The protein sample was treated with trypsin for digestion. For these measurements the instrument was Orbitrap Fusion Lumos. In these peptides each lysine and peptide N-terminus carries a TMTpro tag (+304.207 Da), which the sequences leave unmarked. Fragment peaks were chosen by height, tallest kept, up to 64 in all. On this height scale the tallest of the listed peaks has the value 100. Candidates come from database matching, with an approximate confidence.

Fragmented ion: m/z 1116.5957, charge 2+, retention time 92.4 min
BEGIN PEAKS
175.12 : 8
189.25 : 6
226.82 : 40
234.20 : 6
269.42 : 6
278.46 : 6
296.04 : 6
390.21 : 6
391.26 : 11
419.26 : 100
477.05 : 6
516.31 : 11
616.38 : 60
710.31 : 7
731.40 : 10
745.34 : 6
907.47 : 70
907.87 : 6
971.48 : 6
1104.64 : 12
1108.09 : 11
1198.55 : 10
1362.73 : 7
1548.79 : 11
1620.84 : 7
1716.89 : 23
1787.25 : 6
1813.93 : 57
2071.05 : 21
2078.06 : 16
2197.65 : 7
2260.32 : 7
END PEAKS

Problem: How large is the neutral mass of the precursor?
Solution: It is 2231.177 Da, since (m/z − 1.00728) × 2 gives that value.

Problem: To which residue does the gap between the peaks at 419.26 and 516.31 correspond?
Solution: Observed difference: 97.05. Matching residue: proline (P). Residue mass: 97.05.

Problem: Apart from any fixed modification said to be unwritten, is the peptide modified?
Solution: No modifications to list.

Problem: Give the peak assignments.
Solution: [(175.12, "y_1"), (390.21, "y_3"), (391.26, "a_1"), (419.26, "b_1"), (516.31, "b_2"), (616.38, "y_5"), (731.40, "y_6"), (907.47, "y_16(2+)"), (1104.64, "y_9"), (1108.09, "precursor-NH3(2+)"), (1362.73, "y_11"), (1548.79, "y_13"), (1716.89, "y_15"), (1813.93, "y_16")]

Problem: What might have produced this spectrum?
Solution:
* NPPAGEEEFLLDLLTNR: firm

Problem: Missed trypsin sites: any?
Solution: None present.